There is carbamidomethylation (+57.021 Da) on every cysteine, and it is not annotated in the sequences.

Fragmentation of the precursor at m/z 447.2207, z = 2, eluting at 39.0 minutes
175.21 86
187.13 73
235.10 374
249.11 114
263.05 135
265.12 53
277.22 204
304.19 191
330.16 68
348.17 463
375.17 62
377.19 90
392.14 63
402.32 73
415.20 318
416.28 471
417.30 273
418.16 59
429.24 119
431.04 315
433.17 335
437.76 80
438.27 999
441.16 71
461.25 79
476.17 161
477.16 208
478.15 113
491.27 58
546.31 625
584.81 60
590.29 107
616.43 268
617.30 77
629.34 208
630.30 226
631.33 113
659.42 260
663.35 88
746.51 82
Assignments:
y1	175.21
y2	304.19
y3	433.17
y4	546.31
y5	659.42
y6	746.51
b2	235.10
b3	348.17
b4	461.25
b5	590.29
y3-H2O	415.20
b3-H2O	330.16
precursor-H2O²⁺	438.27
First choice: M(+15.99)SILEER
Match probability: 99%
PTMs: oxidation on M1 | Theoretical neutral mass: 892.4324 Da

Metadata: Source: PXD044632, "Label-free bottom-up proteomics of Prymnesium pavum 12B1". Source organism: Prymnesium parvum. Recorded for this sample: strain: 12B1; material: lyophilized cell pellet; extract: tryptic peptides (urea/SDS lysate). Proteolysis: trypsin. Precursors were fragmented using CID; instrument: Orbitrap Fusion. Expect fragment mass errors of up to 0.5 m/z.